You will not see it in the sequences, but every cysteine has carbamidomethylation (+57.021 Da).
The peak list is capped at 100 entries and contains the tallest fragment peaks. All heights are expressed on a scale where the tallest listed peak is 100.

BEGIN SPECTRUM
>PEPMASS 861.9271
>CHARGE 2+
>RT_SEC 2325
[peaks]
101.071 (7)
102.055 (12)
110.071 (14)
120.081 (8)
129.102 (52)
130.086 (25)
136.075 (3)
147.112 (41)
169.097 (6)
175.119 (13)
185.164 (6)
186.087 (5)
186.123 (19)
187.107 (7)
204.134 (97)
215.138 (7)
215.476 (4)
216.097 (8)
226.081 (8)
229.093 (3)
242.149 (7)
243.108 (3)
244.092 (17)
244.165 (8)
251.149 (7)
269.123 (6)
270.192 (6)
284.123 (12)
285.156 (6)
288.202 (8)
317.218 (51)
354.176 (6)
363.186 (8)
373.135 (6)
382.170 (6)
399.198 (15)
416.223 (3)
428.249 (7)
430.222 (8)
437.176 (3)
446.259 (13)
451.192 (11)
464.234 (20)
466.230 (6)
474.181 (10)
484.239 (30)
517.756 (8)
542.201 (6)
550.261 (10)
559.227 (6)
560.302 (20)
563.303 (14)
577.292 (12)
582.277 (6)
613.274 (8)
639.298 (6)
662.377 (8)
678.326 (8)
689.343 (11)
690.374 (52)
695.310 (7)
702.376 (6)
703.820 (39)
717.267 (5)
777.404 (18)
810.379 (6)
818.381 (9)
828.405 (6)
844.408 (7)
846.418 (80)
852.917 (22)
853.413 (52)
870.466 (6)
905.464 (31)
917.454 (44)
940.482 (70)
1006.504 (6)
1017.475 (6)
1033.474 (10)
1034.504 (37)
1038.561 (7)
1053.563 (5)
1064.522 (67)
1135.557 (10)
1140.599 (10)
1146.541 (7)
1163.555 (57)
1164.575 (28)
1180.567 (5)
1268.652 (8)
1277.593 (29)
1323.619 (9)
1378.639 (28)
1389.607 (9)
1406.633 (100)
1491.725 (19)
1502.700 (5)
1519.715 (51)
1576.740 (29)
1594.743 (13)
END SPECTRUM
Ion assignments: 101.071 imm. Q, 102.055 imm. E, 120.081 imm. F, 129.102 y1-H2O, 130.086 y1-NH3, 147.112 y1, 186.123 y2-H2O, 187.107 y2-NH3, 204.134 y2, 216.097 SQ internal, 226.081 EN-H2O internal, 244.092 EN internal, 270.192 b2, 317.218 y3, 373.135 EEN internal, 428.249 y4-H2O, 430.222 b3, 446.259 y4, 474.181 SQEE internal, 517.756 b8++, 560.302 y5, 577.292 b4, 582.277 b9++, 639.298 b10++, 662.377 a5, 689.343 y6, 690.374 b5, 695.310 b11-NH3++, 703.820 b11++, 777.404 b6, 818.381 y7, 852.917 prec-H2O++, 853.413 prec-NH3++, 905.464 b7, 1006.504 a8, 1017.475 b8-NH3, 1033.474 y9, 1034.504 b8, 1135.557 a9, 1163.555 b9, 1277.593 b10, 1378.639 a11, 1389.607 b11-NH3, 1406.633 b11, 1491.725 a12, 1502.700 b12-NH3, 1519.715 b12, 1576.740 b13
Call: RICFLSQEENELGK (99%)
Formula: C73H119N21O25S
Mass error: -0.6 ppm
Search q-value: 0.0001
Protein match: Islet cell autoantigen 1 (ICA1, Q05084)
Taxon: Homo sapiens
Order not fixed by the main ion series: R1-I2

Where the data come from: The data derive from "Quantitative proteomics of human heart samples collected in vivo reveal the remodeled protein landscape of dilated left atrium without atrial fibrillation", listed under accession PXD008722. Sample origin: Homo sapiens. The sample: material: right atrium biopsy; clinical group: mitral valve regurgitation; fraction: 12. Protein cleavage by trypsin. The fragmentation method was HCD, and the measurements were made on Q Exactive.